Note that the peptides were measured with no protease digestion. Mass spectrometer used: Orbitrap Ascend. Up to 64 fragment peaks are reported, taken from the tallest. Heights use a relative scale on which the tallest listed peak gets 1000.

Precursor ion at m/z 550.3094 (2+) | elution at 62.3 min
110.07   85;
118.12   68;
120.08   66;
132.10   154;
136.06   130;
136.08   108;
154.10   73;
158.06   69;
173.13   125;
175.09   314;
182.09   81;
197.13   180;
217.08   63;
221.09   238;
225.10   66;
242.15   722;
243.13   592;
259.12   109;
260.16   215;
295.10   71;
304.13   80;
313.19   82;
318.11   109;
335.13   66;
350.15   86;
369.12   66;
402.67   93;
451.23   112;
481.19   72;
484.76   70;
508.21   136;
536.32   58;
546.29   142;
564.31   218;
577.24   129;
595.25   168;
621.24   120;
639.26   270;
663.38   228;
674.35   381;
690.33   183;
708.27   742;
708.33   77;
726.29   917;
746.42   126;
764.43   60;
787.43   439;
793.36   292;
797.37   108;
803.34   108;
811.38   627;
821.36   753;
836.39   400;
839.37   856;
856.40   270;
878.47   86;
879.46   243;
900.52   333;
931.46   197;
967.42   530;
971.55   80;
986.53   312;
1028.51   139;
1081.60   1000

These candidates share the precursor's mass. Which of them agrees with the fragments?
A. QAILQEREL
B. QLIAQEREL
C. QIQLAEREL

Answer A: QAILQEREL.

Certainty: 0.99
Ion assignments: 132.10 is y1; 182.09 is b2-H2O; 243.13 is y2-H2O; 313.19 is b3; 484.76 is b8^2; 536.32 is b5-H2O; 546.29 is y4; 674.35 is y5; 787.43 is y6; 900.52 is y7; 971.55 is y8